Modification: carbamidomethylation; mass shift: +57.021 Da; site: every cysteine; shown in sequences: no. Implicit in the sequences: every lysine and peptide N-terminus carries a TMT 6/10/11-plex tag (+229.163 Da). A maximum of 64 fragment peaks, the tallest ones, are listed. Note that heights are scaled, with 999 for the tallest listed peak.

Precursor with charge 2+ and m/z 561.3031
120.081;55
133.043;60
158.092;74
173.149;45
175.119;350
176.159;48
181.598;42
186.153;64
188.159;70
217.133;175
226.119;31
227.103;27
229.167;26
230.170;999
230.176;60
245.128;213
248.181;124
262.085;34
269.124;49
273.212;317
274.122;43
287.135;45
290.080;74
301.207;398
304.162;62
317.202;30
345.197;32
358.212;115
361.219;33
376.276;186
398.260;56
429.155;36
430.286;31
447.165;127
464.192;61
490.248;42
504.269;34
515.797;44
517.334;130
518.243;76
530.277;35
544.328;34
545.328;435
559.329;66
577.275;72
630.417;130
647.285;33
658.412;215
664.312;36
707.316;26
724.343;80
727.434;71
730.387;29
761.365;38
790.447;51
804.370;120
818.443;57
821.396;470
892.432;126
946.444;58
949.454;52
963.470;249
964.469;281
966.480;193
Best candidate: APFLCER
Conf.: confident
Mods: only the fixed ones; Calculated monoisotopic mass: 1120.5902 Da; Precursor mass error: +1.3 ppm; Explained intensity: 69%; Cleavages seen: 6 of 6; Protein match: Thioredoxin domain-containing protein 9 (Txndc9, Q8K581); Neutral mass: 1120.592 Da
Fragment assignments:
175.119 → y1 +R
304.162 → y2 +E
464.192 → y3 +C
577.275 → y4 +L
724.343 → y5 +F
821.396 → y6 +P
301.207 → b1 +A
398.260 → b2 +P
545.328 → b3 +F
658.412 → b4 +L
818.443 → b5 +C
158.092 → y1-NH3
287.135 → y2-NH3
447.165 → y3-NH3
707.316 → y5-NH3
804.370 → y6-NH3
273.212 → a1
517.334 → a3
630.417 → a4
790.447 → a5
217.133 → PF-CO internal
245.128 → PF internal
262.085 → CE-CO internal
274.122 → LC internal
290.080 → CE internal
358.212 → PFL internal
518.243 → PFLC internal
647.285 → PFLCE internal
120.081 → F immonium
133.043 → C(cam) immonium
230.170 → cleaved tag

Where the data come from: The sample under study is from Rattus norvegicus. Sample details: material: whole brain. Cleaved with trypsin. Instrument: Orbitrap Fusion; fragmentation: HCD.